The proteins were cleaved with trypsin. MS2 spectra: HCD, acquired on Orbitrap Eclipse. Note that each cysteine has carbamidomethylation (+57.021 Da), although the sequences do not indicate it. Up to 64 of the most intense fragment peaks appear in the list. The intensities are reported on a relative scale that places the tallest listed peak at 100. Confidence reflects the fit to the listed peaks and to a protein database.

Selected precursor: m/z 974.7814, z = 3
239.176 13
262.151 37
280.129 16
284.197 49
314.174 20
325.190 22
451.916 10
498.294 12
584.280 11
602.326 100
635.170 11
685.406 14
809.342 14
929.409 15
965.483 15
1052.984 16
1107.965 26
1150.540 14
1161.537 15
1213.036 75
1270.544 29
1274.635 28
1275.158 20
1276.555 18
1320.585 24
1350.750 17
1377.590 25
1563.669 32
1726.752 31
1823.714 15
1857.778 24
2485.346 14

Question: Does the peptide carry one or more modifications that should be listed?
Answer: No, none.

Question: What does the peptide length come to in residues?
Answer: Peptide length = 24 residues.

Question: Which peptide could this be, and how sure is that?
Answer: AIVVDPLNGWMYWTDWEEDPKDSR
Assignment confidence: 0.99
Other possibilities: none found

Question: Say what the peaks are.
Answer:
- 262.151: y2
- 284.197: b3
- 314.174: internal VVD
- 325.190: internal PLN
- 498.294: b5
- 602.326: y5
- 929.409: y14^2+
- 1107.965: y17^2+
- 1161.537: y9
- 1213.036: y19^2+
- 1270.544: y20^2+
- 1276.555: y10
- 1377.590: y11
- 1563.669: y12
- 1726.752: y13
- 1857.778: y14